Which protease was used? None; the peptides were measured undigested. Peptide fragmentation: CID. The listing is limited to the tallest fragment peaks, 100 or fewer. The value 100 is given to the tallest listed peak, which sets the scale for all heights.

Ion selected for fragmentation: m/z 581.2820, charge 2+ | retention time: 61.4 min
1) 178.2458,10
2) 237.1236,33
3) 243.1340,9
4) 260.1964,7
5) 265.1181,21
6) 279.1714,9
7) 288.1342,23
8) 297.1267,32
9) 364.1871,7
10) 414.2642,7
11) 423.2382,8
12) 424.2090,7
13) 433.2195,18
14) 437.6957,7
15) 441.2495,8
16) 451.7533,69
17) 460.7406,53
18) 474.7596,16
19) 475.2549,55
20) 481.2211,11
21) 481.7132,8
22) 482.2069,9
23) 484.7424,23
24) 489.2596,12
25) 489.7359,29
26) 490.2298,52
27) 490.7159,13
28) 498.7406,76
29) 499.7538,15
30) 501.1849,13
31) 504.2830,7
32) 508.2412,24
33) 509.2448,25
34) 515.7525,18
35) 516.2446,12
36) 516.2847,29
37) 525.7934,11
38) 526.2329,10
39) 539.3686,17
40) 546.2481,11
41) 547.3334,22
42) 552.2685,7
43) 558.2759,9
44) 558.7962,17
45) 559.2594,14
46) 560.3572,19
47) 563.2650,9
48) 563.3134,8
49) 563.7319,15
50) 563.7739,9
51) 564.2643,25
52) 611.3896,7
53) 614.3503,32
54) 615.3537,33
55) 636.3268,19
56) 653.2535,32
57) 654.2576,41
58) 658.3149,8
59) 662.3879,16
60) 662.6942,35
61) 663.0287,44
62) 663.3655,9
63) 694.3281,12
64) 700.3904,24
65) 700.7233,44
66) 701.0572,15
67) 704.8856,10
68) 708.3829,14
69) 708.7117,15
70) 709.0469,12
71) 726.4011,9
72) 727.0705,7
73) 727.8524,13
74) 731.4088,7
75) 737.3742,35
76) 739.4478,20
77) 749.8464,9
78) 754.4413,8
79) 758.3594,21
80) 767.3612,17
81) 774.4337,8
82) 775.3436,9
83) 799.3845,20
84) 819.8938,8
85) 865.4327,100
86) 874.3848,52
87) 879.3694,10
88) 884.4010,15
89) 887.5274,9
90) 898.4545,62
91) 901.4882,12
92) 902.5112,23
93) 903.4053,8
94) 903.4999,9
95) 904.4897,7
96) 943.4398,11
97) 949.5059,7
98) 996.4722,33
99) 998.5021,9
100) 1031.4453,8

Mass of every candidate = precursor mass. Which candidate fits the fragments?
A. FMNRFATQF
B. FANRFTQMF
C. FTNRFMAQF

Best fit: B

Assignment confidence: 95%
Annotation: 865.4327 b7 | 498.7406 b8(2+) | 490.2298 b8-17(2+) | 737.3742 b6 | 996.4722 b8 | 297.1267 y2 | 489.7359 b8-18(2+) | 636.3268 b5 | 433.2195 b7(2+) | 489.2596 b4 | 943.4398 y7 | 526.2329 y4